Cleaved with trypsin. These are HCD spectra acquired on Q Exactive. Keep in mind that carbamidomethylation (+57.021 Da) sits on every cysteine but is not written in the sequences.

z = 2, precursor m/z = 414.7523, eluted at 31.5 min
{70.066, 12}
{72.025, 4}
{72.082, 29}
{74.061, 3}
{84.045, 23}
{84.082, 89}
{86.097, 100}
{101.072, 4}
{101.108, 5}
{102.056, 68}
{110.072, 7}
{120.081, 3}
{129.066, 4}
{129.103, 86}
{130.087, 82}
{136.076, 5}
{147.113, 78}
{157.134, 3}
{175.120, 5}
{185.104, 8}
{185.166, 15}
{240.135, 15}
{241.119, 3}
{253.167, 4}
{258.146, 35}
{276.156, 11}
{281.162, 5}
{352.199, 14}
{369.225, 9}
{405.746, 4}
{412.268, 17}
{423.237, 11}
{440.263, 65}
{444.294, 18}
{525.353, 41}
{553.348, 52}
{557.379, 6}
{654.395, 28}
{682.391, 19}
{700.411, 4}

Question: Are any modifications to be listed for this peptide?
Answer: Reportable modification: yes; formylation on the N-terminus.

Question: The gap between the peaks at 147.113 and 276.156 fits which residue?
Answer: Between the peaks lies a gap of 129.043, matching glutamate (E), for which the residue mass is 129.043.

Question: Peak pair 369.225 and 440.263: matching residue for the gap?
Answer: Gap 71.038: alanine (A), residue mass 71.037.

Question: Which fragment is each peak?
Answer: 147.113 is y1; 276.156 is y2; 185.104 is b1; 369.225 is b3; 440.263 is b4; 553.348 is b5; 682.391 is b6; 129.103 is y1-H2O; 130.087 is y1-NH3; 258.146 is y2-H2O; 281.162 is b2-NH3; 352.199 is b3-NH3; 423.237 is b4-NH3; 412.268 is a4; 525.353 is a5; 654.395 is a6; 405.746 is precursor-H2O^2; 84.045 is imm E-H2O; 84.082 is imm K-NH3; 86.097 is imm L/I; 101.108 is imm K; 102.056 is imm E

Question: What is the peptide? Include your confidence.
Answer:
1) [Formyl]-RLAALEK, 0.85

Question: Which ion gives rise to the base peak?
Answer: The peak at m/z 86.097 comes from imm L/I, that is, the immonium ion of leucine or isoleucine.

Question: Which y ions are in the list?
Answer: y1 and y2.

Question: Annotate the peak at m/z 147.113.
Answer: m/z: 147.113 | Ion: y1 | Description: the last residue (K), charge 1+